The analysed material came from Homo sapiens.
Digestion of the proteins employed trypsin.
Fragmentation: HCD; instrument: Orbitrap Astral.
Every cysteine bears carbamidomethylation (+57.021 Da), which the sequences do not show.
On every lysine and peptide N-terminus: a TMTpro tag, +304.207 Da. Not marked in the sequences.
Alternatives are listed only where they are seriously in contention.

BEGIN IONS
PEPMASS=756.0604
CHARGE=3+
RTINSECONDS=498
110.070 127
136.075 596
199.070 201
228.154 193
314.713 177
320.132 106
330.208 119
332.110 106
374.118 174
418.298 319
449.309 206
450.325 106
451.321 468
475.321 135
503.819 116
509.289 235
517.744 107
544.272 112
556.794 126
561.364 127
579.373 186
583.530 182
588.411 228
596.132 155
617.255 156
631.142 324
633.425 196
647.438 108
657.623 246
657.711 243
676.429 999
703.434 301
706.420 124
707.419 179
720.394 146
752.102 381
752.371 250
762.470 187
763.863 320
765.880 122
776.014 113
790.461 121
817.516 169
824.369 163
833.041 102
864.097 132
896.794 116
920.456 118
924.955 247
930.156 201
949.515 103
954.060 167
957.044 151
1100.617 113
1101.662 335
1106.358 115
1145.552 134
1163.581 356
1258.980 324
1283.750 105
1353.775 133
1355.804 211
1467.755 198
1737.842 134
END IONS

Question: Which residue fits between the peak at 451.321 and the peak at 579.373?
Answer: The two peaks differ by 128.052; this matches glutamine (Q), residue mass 128.059.

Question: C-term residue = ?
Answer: K, that is, lysine.

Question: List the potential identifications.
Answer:
  LGLDSEEDYYTPQK (prob. 0.99)

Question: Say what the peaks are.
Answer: 451.321 -> y1, 579.373 -> y2, 676.429 -> y3, 924.955 -> y13(2+), 418.298 -> b1, 475.321 -> b2, 588.411 -> b3, 703.434 -> b4, 790.461 -> b5, 1163.581 -> b8, 330.208 -> y3-NH3(2+), 1145.552 -> b8-H2O, 762.470 -> a5, 332.110 -> internal DSE, 374.118 -> internal EED, 136.075 -> Imm-Y

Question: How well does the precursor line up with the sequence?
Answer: The theoretical value, m/z 756.0627, yields a relative error of -3.0 ppm.

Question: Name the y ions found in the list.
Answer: y1, y2, y3 and y13.

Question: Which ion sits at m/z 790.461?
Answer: m/z 790.461 represents b5, namely the first 5 residues (LGLDS), charge 1+.